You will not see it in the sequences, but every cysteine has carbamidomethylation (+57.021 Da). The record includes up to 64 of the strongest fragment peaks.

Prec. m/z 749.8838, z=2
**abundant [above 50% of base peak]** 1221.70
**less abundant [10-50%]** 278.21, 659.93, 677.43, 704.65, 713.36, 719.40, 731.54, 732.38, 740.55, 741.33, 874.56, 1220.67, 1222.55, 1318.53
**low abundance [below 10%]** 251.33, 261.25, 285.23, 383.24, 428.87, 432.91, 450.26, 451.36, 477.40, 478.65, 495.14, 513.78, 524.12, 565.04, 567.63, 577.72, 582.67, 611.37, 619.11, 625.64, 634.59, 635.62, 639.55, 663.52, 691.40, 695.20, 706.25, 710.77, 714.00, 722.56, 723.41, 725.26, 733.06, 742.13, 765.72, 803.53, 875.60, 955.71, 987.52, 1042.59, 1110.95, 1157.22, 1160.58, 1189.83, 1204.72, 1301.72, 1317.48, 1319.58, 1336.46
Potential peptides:
- R[+6.0201]DPHLACVAYER[+6.0201] [high]
Calculated mass: 1497.7549 Da
Intensity explained: 45%
Measured neutral mass: 1497.753 Da
Residues the ladder does not order: R1-D2, P3-H4, C7-V8, A9-Y10
Peak assignments:
803.53	y6
874.56	y7
987.52	y8
1221.70	y10
611.37	y10++
278.21	b2
955.71	b8
1189.83	b10
1318.53	b11
1204.72	y10-NH3
261.25	b2-NH3
1301.72	b11-NH3
659.93	b11++ or y11-H2O++
741.33	prec-H2O++
875.60	y7 isotope
1222.55	y10 isotope

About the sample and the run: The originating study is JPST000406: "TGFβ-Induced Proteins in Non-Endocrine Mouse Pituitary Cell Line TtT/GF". Sample origin: Mus musculus. Sample conditions: strain: TtT/GF; material: cultured cells; silac mix: vehicle (light) and SB431542 TGFβ receptor I inhibitor (heavy); fraction: fraction 15. Proteolysis was carried out with trypsin. Acquisition was done on LTQ Orbitrap. Expect fragment mass errors of up to 0.5 m/z.